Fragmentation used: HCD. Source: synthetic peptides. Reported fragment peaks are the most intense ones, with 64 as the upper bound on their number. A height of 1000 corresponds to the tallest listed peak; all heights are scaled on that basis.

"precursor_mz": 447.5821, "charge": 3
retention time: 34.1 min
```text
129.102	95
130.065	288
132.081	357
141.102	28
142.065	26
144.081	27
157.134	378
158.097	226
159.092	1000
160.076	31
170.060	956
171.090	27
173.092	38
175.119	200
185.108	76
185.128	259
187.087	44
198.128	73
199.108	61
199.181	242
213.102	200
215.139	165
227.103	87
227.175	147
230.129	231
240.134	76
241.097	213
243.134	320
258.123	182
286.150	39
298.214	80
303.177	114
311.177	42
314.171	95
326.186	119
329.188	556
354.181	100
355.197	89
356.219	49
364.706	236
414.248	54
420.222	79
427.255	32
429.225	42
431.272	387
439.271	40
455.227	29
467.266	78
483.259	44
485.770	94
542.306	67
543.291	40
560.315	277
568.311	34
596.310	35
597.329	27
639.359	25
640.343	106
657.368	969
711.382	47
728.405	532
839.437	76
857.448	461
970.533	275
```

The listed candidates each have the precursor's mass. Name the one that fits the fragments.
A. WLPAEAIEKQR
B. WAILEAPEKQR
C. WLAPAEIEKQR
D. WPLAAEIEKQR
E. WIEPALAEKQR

B, sequence WAILEAPEKQR.

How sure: near certain
Annotated peaks: 157.134 -> AI-28 internal; 159.092 -> imm W; 175.119 -> y1; 185.128 -> AI internal; 199.108 -> PE-28 internal; 199.181 -> IL-28 internal; 215.139 -> LE-28 internal; 227.103 -> PE internal; 227.175 -> IL internal; 230.129 -> a2; 243.134 -> LE internal; 258.123 -> b2; 286.150 -> y2-17; 298.214 -> AIL internal; 303.177 -> y2; 314.171 -> LEA internal; 329.188 -> y5(2+); 355.197 -> PEK internal; 356.219 -> ILE internal; 364.706 -> y6(2+); 414.248 -> y3-17; 420.222 -> y7-18(2+); 427.255 -> AILE internal; 429.225 -> y7(2+); 431.272 -> y3; 483.259 -> PEKQ internal; 485.770 -> y8(2+); 542.306 -> y4-18; 543.291 -> y4-17; 560.315 -> y4; 639.359 -> y5-18; 640.343 -> y5-17; 657.368 -> y5; 711.382 -> y6-17; 728.405 -> y6; 839.437 -> y7-18; 857.448 -> y7; 970.533 -> y8